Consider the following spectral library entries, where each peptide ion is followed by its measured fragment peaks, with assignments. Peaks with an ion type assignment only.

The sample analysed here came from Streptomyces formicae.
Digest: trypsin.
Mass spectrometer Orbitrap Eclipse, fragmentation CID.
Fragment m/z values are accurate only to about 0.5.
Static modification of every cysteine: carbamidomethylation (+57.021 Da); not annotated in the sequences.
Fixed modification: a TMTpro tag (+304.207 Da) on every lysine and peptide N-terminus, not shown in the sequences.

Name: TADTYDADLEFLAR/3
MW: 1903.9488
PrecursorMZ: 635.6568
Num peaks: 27
246.14 41 y2+
359.24 28 y3+
428.71 13 b5++
477.24 23 b2+
506.33 79 y4+
507.32 17 y4+ 13C
521.76 59 b7++
570.19 14 b8-H2O++
579.27 46 b8++
592.35 14 b3+
617.35 28 y5-H2O+
675.38 10 b4-H2O+
691.26 11 b10-H2O++
693.40 40 b4+
700.30 73 b10++
748.44 24 y6+
773.90 92 b11++
830.37 100 b12++
856.47 28 b5+
863.50 36 y7+
865.88 44 b13++
934.48 15 y8+
971.46 9 b6+
1042.48 11 b7+
1049.49 23 y9+
1157.55 34 b8+
1158.53 9 b8+ 13C
Est. probability: 99%

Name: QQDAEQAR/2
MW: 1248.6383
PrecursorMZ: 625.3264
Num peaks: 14
336.20 8 y6-H2O++
374.20 23 y3+
433.24 15 b1+
561.31 10 b2+
574.32 100 y5+
616.28 22 p-H2O++
676.42 93 b3+
677.39 5 b3+ 13C
689.31 5 y6+
747.45 11 b4+
817.34 7 y7+
876.44 30 b5+
1004.54 13 b6+
1075.55 17 b7+
Est. probability: 99%

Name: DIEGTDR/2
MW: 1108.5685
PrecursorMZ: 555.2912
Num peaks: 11
175.04 21 y1+
420.29 70 b1+
448.19 63 y4+
533.28 34 b2+
546.32 91 p-H2O++
662.40 77 b3+
690.36 78 y6+
719.45 10 b4+
820.48 13 b5+
935.49 100 b6+
936.45 10 b6+ 13C
Est. probability: 99%

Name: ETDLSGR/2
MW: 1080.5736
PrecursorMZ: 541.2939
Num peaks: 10
432.27 100 y4+
434.26 9 b1+
529.27 13 y5-H2O+
532.38 45 p-H2O++
535.27 22 b2+
648.31 9 y6+
650.33 99 b3+
763.36 7 b4+
850.43 8 b5+
907.37 10 b6+
Est. probability: 99%